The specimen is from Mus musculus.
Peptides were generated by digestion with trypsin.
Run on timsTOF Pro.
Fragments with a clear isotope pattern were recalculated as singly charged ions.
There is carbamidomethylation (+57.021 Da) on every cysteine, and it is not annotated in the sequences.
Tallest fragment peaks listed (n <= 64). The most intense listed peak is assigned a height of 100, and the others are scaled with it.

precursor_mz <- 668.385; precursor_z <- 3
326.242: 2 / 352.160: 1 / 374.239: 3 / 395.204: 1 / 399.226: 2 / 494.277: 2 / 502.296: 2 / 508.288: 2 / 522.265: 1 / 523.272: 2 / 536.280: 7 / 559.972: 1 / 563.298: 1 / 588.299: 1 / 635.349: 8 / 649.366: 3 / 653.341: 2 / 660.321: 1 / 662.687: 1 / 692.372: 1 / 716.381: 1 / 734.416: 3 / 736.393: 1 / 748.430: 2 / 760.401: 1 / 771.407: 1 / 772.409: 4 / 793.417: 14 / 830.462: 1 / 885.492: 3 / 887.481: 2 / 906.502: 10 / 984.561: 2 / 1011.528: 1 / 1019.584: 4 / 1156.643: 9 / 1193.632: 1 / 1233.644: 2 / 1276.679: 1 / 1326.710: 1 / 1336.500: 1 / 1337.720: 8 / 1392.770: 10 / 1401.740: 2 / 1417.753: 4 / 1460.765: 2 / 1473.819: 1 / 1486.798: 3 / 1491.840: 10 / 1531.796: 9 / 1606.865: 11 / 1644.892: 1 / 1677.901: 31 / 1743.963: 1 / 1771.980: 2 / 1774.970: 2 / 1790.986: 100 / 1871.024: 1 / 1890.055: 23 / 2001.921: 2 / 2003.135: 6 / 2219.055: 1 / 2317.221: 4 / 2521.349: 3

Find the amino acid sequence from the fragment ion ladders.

The precursor ion (m/z 668.385, charge 3+) has a neutral mass of 2002.133 Da.

y ladder, read from the C-terminal end, beginning with water plus a proton (19.018):
y? 374.239: +355.221 = residues left unassigned
y? 502.296: +128.057 = Q
y? 649.366: +147.070 = F
y? 736.393: +87.027 = S
y? 793.417: +57.024 = G
y? 906.502: +113.085 = L/I
y? 1019.584: +113.082 = L/I
y? 1156.643: +137.059 = H
y? 1392.770: +236.127 = perhaps H + V (order unknown)
y? 1491.840: +99.070 = V
y? 1606.865: +115.025 = D
y? 1677.901: +71.036 = A
y? 1790.986: +113.085 = L/I
y? 1890.055: +99.069 = V
From the final y ion to the full peptide (MH+): 113.09 = L/I

b ions in order from the N-terminus, measured from a proton (1.007):
b? 326.242: +325.235 = residues left unassigned
b? 748.430: +422.188 = residues left unassigned
b? 984.561: +236.131 = perhaps H + V (order unknown)
b? 1743.963: +759.402 = residues left unassigned
Final b -> MH+ less water: 241.17 = perhaps K + L/I (order unknown)

The complement of y 1392.770 lies 137.05 from b 748.430: H
The complement of y 1156.643 lies 99.07 from b 748.430: V
The complement of y 374.239 lies 114.05 from b 1743.963: N

What the steps support is LVLADVHVHLLGSFQN[gap 241.17]; they leave the rest open. L = Leu or Ile.

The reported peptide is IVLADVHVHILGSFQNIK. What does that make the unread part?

IK weighs 241.179, for the gap of 241.17.
Its calculated mass is 2002.136 Da, and the precursor gives 2002.133.

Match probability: 99%
What each peak is: 1790.986 (y16); 1677.901 (y15); 1890.055 (y17); 793.417 (y7); 1606.865 (y14); 906.502 (y8); 1392.770 (y12); 1491.840 (y13); 1156.643 (y10); 2003.135 (prec); 1019.584 (y9); 374.239 (y3); 649.366 (y5); 984.561 (b9); 887.481 (y16-NH3^2); 326.242 (b3); 502.296 (y4); 748.430 (b7); 352.160 (int. DVH); 736.393 (y6); 559.972 (y15^3); 1743.963 (b16); 1473.819 (y13-H2O)